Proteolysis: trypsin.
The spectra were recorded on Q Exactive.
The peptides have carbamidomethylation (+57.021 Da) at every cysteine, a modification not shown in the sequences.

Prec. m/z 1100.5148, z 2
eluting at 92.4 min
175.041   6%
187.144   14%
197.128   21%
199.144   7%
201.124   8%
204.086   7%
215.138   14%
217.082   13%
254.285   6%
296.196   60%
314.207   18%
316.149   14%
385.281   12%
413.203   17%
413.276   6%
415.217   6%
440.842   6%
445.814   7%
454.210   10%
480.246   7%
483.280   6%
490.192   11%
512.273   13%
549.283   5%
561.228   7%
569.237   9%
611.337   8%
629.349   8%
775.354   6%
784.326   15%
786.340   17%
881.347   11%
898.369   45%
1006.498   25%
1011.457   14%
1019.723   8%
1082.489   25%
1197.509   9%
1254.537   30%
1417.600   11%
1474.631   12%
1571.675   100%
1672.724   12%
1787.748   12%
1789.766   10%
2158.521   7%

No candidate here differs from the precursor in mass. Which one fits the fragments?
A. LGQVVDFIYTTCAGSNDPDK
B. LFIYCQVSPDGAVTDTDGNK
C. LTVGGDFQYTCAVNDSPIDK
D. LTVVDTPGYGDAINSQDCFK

LTVVDTPGYGDAINSQDCFK, candidate D. Compare the matched b and y ions: 0 for A, 0 for B, 2 for C and 18 for D.

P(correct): 99%
Assignments: 187.144 a2, 197.128 b2-H2O, 199.144 internal VV, 201.124 internal TV, 215.138 b2, 217.082 internal DT, 296.196 b3-H2O, 314.207 b3, 316.149 internal VDT, 385.281 a4, 413.203 internal VDTP, 413.276 b4, 415.217 internal TVVD, 454.210 y3, 490.192 internal PGYGD, 561.228 internal PGYGDA, 569.237 y4, 611.337 b6-H2O, 629.349 b6, 784.326 y6, 786.340 y14(2+), 881.347 y7-NH3, 898.369 y7, 1011.457 y8, 1082.489 y9, 1197.509 y10, 1254.537 y11, 1417.600 y12, 1474.631 y13, 1571.675 y14, 1672.724 y15, 1787.748 y16